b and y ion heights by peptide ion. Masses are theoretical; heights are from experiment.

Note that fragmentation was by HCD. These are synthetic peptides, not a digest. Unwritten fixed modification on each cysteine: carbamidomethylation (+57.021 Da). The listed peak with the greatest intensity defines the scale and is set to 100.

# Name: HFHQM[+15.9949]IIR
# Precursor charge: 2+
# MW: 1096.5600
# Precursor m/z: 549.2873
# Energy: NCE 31
     peak_mz        I [%]          Ion
     175.119         25.1           y1
     285.135        100.0           b2
     407.224         25.0       y6(2+)
     480.758         20.1       y7(2+)
     676.381         17.5           y5
     813.440         67.0           y6
     960.508         29.7           y7

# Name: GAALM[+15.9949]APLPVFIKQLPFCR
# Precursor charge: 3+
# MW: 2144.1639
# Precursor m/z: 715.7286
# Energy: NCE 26
     peak_mz        I [%]          Ion
     129.066          2.7           b2
     200.103         17.9           b3
     313.187          8.3           b4
     460.222          9.3           b5
     474.758          1.2       y7(2+)
     531.260          8.4           b6
     579.271          8.3           y4
     604.834          2.3       y9(2+)
     692.355          2.4           y5
     702.895         21.7      y11(2+)
     759.437          2.9      y12(2+)
     807.963        100.0      y13(2+)
     820.413          5.2           y6
     843.482         77.8      y14(2+)
     916.999         77.4      y15(2+)
     937.518          1.0          b10
     948.508          4.1           y7
     973.541          9.9      y16(2+)
    1009.060          2.0      y17(2+)
    1061.592          1.3           y8
    1084.586          1.0          b11
    1208.661          1.8           y9
    1307.729          0.9          y10
    1404.782          4.8          y11
    1614.919          0.8          y13

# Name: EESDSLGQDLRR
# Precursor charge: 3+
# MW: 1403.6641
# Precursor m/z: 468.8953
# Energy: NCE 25
     peak_mz        I [%]          Ion
     175.119          1.5           y1
     222.656          5.0       y3(2+)
     259.092          3.9           b2
     280.169          1.9       y4(2+)
     344.198          1.5       y5(2+)
     372.709         52.9       y6(2+)
     429.251         27.8       y7(2+)
     444.304          1.8           y3
     472.767         63.1       y8(2+)
     530.281         34.8       y9(2+)
     573.797        100.0      y10(2+)
     638.318          6.2      y11(2+)
     744.411          0.2           y6

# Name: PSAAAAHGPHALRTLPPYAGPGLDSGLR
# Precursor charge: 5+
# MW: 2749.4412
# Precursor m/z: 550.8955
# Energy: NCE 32
     peak_mz        I [%]          Ion
     175.119         11.9           y1
     185.092          7.2           b2
     216.632          2.0       y4(2+)
     256.129          3.7           b3
     274.145          1.1       y5(2+)
     288.203          5.2           y2
     327.166          2.4           b4
     330.687          2.3       y6(2+)
     332.164          2.5       b8(2+)
     345.224         20.4           y3
     380.690          2.3       b9(2+)
     398.203          2.3           b5
     407.725         67.6       y8(2+)
     432.257         67.2           y4
     436.235         12.4       y9(2+)
     446.906          1.8      b14(3+)
     449.220          1.7      b10(2+)
     469.241          2.3           b6
     471.754          1.0      y10(2+)
     484.600         33.9      b15(3+)
     516.951         74.4      b16(3+)
     541.281          1.2      b12(2+)
     547.283        100.0           y5
     549.302         31.3      b17(3+)
     595.000         10.3      y17(3+)
     603.657         47.7      b18(3+)
     606.299          3.4           b7
     618.679          2.7      y18(3+)
     619.331          1.5      b13(2+)
     627.336         32.6      b19(3+)
     646.343         81.0      b20(3+)
     660.367         20.9           y6
     663.321          2.2           b8
     669.855          1.8      b14(2+)
     678.694          2.5      b21(3+)
     697.701         25.9      b22(3+)
     717.389         62.5           y7
     726.397         15.0      b15(2+)
     757.404          2.7      y15(2+)
     760.374          3.2           b9
     761.410          1.7      y22(3+)
     774.923         10.1      b16(2+)
     814.442         19.6           y8
     871.463          7.2           y9
     891.997          6.0      y17(2+)
     904.981         10.0      b18(2+)
     940.500          5.8      b19(2+)
     942.500          2.8          y10
     969.011         18.2      b20(2+)
    1046.048          1.4      b22(2+)

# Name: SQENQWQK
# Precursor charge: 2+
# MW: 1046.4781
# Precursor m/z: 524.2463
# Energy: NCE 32
     peak_mz        I [%]          Ion
     147.113         30.6           y1
     216.098         65.5           b2
     275.171         15.6           y2
     345.140          8.3           b3
     459.183          2.9           b4
     461.251         22.8           y3
     587.242          5.4           b5
     589.309          8.2           y4
     703.352         35.7           y5
     773.321          3.9           b6
     832.395        100.0           y6
     901.380          2.1           b7

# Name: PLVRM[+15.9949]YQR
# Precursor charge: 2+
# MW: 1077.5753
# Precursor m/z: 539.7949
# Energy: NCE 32
     peak_mz        I [%]          Ion
     175.119        100.0           y1
     211.144         50.3           b2
     303.178          8.1           y2
     310.213         10.9           b3
     434.727          7.2       y6(2+)
     466.241         13.8           y3
     466.314         16.4           b4
     613.276          8.0           y4
     904.471         27.1           b7

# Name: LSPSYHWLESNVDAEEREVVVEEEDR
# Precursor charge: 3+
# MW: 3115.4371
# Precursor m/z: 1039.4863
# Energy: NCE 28
     peak_mz        I [%]          Ion
     175.119         21.2           y1
     201.123          4.4           b2
     290.146         16.3           y2
     385.208          4.9           b4
     419.188          6.0           y3
     548.231          5.9           y4
     630.315          8.1      y10(2+)
     685.330         28.7           b6
     694.836         24.0      y11(2+)
     776.342          5.2           y6
     794.876         67.6      y13(2+)
     852.390          5.3      y14(2+)
     871.410         24.0           b7
     875.411          3.4           y7
     901.924          3.3      y15(2+)
     958.945          6.5      y16(2+)
     984.494         12.8           b8
    1002.461         71.9      y17(2+)
    1007.469          4.7      b17(2+)
    1066.983         50.9      y18(2+)
    1113.536          6.9           b9
    1123.525         77.3      y19(2+)
    1216.564        100.0      y20(2+)
    1285.094         53.9      y21(2+)
    1285.114         53.9      b22(2+)
    1314.611          3.9          b11
    1366.625          5.4      y22(2+)
    1410.141          8.6      y23(2+)
    1471.670          7.5      b25(2+)
    1528.707          7.4          b13

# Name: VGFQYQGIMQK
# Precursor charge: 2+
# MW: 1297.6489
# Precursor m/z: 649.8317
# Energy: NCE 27
     peak_mz        I [%]          Ion
     147.113         23.0           y1
     157.097          8.2           b2
     275.171         15.0           y2
     304.166         21.7           b3
     406.212         45.0           y3
     432.224         19.0           b4
     498.253         11.9       y8(2+)
     519.296          6.2           y4
     571.787         24.7       y9(2+)
     576.317         45.0           y5
     595.287          6.4           b5
     600.298          4.9      y10(2+)
     704.376         30.8           y6
     723.346          5.2           b6
     867.439        100.0           y7
     893.452          6.1           b8
     995.498         35.8           y8
    1199.588         29.2          y10

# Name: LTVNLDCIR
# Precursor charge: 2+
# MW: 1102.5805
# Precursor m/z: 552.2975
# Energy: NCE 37
     peak_mz        I [%]          Ion
     175.119         20.2           y1
     215.139         26.6           b2
     288.203          5.2           y2
     338.676          1.4       y5(2+)
     428.250          2.2           b4
     448.234         46.6           y3
     563.261         36.9           y4
     676.345         39.3           y5
     790.388        100.0           y6
     889.456         69.1           y7
     990.504         26.0           y8

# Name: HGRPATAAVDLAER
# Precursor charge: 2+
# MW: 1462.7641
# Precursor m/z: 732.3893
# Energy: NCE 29
     peak_mz        I [%]          Ion
     175.119         53.1           y1
     195.088          9.4           b2
     304.162          3.9           y2
     351.189         44.2           b3
     488.283        100.0           y4
     488.752         20.7      b10(2+)
     545.294          6.5      b11(2+)
     580.812         11.5      b12(2+)
     635.349          6.4      y12(2+)
     663.860          5.5      y13(2+)
     702.378          9.8           y6
     976.496         75.1          b10
    1113.590         59.4          y11
    1289.660         19.2          b13